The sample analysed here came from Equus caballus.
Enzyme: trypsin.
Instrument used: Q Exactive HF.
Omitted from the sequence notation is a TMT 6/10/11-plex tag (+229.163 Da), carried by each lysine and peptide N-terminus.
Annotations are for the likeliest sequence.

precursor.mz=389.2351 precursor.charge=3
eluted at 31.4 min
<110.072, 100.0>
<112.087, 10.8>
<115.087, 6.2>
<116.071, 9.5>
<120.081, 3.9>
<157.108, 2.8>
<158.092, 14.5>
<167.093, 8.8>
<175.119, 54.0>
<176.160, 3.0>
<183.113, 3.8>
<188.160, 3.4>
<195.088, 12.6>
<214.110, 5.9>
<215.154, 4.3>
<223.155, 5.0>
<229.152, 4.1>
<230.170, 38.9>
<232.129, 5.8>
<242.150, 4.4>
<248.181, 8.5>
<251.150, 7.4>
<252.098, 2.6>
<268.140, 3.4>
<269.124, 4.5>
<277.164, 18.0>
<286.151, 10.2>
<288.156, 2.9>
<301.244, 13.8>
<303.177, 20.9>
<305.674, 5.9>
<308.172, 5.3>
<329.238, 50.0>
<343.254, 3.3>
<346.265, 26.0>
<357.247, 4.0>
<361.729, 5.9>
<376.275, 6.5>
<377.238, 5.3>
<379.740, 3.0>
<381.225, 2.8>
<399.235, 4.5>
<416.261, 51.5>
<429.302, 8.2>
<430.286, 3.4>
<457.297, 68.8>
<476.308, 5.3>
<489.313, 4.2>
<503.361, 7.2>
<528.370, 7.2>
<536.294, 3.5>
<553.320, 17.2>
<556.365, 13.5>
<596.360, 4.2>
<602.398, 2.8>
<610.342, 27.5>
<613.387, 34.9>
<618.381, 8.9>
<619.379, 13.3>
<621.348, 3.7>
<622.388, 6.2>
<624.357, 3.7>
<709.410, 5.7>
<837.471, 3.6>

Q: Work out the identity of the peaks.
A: 110.072 imm. H, 112.087 imm. R-NH3, 157.108 y1-H2O, 158.092 y1-NH3, 167.093 GH-CO internal, 175.119 y1, 195.088 GH internal, 223.155 HL-CO internal, 230.170 whole tag, 242.150 LQ internal, 251.150 HL internal, 277.164 y4++, 286.151 y2-NH3, 301.244 a1, 303.177 y2, 305.674 y5++, 308.172 GHL internal, 329.238 b1, 399.235 y3-NH3, 416.261 y3, 429.302 a2, 457.297 b2, 528.370 a3, 536.294 y4-NH3, 553.320 y4, 556.365 b3, 596.360 b4-NH3, 610.342 y5, 613.387 b4, 709.410 y6, 837.471 y7

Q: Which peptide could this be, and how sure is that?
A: VQVGHLQR, 99%

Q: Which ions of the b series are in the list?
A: b1, b2, b3 and b4.

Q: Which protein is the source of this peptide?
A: Xin actin binding repeat containing 1 (XIRP1, A0A9L0S527), residues 397 to 404.

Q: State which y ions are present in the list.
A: y1, y2, y3, y4, y5, y6 and y7.

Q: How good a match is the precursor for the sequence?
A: Using the theoretical m/z of 389.2383, one obtains an error of -8.2 ppm.